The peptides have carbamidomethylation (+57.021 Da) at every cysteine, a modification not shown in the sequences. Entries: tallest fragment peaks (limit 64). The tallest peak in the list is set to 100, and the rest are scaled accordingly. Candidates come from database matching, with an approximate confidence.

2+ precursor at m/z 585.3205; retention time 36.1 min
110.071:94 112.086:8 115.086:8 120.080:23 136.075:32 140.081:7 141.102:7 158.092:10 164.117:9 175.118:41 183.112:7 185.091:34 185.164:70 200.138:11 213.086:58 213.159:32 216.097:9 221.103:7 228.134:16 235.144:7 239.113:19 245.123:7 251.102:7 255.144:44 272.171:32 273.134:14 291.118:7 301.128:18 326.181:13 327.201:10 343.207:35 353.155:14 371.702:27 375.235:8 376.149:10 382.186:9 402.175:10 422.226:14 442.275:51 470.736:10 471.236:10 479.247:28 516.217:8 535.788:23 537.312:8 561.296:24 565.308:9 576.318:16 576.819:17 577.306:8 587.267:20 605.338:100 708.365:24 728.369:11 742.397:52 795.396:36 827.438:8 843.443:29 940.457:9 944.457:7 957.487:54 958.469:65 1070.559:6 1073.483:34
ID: VLNTHYVAPR (99%)
Intensity explained: 70%
Cleavages seen: 9 of 9
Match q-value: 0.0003
Neutral mass: 1168.626 Da
Specificity: one end was not made by the enzyme
Assigned peaks: y5 605.338, Imm-H 110.071, a2 185.164, y8 957.487, y6 742.397, y4 442.275, y2-NH3 255.144, y1 175.118, y3 343.207, Imm-Y 136.075, y2 272.171, b2 213.159, y7 843.443, y8 2+ 479.247, y6 2+ 371.702, y9 2+ 535.788, int TH 239.113, int HY 301.128, precursor-H2O 2+ isotope 576.819, precursor-H2O 2+ 576.318, int LN 228.134, int HY-CO 273.134, y7 2+ 422.226, int NTH 353.155, y3-NH3 326.181, b6 728.369, int LN-CO 200.138, y1-NH3 158.092, int HYVA 471.236, b3 327.201, int THY 402.175, y8-NH3 2+ 470.736, b5 565.308, y8-NH3 940.457, int NT 216.097, b7 827.438, Imm-R-NH3 112.086, a5 537.312, int NTHY 516.217, int TH-H2O 221.103

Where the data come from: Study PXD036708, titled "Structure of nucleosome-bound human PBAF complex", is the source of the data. The sample material stems from Homo sapiens. Conditions of this sample: strain: Expi293F; material: purified recombinant PBAF complex bound to acetylated nucleosome; treatment: DSS cross-linking with ADP-BeF3. Proteolytic enzyme: trypsin. Peptides were fragmented with HCD and the spectra were recorded on Q Exactive.